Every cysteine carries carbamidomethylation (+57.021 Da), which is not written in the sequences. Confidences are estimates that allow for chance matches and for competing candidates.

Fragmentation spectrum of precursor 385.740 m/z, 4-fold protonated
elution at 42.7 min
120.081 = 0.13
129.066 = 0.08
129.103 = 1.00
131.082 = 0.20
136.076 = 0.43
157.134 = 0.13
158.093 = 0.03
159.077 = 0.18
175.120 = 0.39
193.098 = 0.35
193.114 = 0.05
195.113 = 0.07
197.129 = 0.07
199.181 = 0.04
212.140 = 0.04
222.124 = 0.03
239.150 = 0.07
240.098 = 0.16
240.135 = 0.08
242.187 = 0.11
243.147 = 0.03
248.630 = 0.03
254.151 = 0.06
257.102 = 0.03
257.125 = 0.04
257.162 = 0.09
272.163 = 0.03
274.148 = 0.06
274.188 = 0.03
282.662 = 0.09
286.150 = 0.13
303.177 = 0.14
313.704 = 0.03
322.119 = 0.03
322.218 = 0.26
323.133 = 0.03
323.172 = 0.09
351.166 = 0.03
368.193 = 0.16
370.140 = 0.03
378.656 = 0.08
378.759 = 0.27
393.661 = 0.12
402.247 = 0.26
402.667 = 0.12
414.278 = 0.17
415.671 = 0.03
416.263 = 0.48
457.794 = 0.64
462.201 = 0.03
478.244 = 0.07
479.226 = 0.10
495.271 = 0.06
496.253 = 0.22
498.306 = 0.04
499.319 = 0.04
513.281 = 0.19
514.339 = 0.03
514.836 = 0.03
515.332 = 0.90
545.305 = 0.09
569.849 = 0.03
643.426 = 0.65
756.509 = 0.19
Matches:
  KQQQLSALKVLQR [0.99]
Calculated mass: 1538.9257 Da; Matched intensity: 60%; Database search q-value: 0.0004
Fragment annotation:
y1: 175.120
y2: 303.177
y3: 416.263
y4: 515.332
y5: 643.426
y5^2: 322.218
y6: 756.509
y6^2: 378.759
y7^2: 414.278
y8^2: 457.794
y9^2: 514.339
b2: 257.162
b3^2: 193.114
b4: 513.281
y1-NH3: 158.093
y2-NH3: 286.150
y4-NH3: 498.306
y5-NH3^2: 313.704
y10-NH3^2: 569.849
b2-H2O: 239.150
b2-NH3: 240.135
b3-NH3: 368.193
b4-H2O: 495.271
b4-NH3: 496.253
b4-NH3^2: 248.630
internal-SA-CO: 131.082
internal-SA: 159.077
internal-LK: 242.187
internal-LSA-H2O: 254.151
internal-QQ: 257.125
internal-LSA: 272.163
y9^2 iso1: 514.836

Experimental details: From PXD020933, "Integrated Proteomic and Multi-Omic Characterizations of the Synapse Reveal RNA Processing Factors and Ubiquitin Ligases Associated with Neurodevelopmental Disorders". Species in the dataset: Homo sapiens and Mus musculus. Peptides were produced with trypsin as the protease. Instrument: Q Exactive (fragmentation by HCD).